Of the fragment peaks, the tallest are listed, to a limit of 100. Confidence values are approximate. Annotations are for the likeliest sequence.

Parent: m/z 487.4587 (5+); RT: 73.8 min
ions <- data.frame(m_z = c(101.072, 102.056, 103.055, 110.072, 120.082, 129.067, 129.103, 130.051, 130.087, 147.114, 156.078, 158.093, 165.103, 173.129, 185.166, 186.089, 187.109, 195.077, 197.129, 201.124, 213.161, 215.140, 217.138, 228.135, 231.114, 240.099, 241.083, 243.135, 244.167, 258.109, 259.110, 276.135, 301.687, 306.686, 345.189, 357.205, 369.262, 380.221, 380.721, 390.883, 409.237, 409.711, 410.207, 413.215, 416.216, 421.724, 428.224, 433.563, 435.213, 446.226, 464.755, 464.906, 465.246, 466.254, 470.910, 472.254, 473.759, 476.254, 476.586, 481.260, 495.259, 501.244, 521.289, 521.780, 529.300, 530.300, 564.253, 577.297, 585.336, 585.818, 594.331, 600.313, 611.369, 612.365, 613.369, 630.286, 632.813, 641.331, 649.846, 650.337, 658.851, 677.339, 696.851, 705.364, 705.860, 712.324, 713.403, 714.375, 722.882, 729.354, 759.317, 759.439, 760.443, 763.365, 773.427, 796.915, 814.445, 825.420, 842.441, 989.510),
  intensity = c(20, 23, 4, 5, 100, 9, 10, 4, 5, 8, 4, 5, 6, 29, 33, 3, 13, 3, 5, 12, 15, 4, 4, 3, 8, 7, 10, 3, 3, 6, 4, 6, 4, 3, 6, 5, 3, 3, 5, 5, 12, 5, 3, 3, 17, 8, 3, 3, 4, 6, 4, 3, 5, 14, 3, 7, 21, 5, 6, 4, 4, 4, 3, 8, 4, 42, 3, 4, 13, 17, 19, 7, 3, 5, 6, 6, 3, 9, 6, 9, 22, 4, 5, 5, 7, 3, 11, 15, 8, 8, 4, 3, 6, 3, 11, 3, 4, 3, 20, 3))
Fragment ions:
147.114: y1
409.237: y7++
473.759: y8++
530.300: y9++
594.331: y10++
658.851: y11++
722.882: y12++
213.161: b2
369.262: b3
585.336: b5
713.403: b6
357.205: b6++
842.441: b7
421.724: b7++
989.510: b8
495.259: b8++
129.103: y1-H2O
130.087: y1-NH3
201.124: y2-NH3
464.755: y8-H2O++
465.246: y8-NH3++
585.818: y10-NH3++
649.846: y11-H2O++
650.337: y11-NH3++
714.375: y12-NH3++
825.420: b7-NH3
413.215: b7-NH3++
185.166: a2
814.445: a7
215.140: internal-LE-CO
240.099: internal-EQ-H2O
243.135: internal-LE
258.109: internal-EQ
276.135: internal-FQ
472.254: internal-VRSE
501.244: internal-RSEQ
101.072: Imm-Q
102.056: Imm-E
120.082: Imm-F
Likeliest peptide: IVRSEQEFQEQLESARREAK [very high]
Formula: C102H169N33O36
Theoretical neutral mass: 2432.2408 Da
Precursor mass error: +6.7 ppm
Cleavages seen: 12 of 19
Protein's organism: Homo sapiens

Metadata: The sample material stems from Homo sapiens. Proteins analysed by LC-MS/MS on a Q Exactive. Sample details: method: Q Exactive, LC-MS/MS. Proteins were subjected to digestion with trypsin. MS2 fragmentation method: HCD.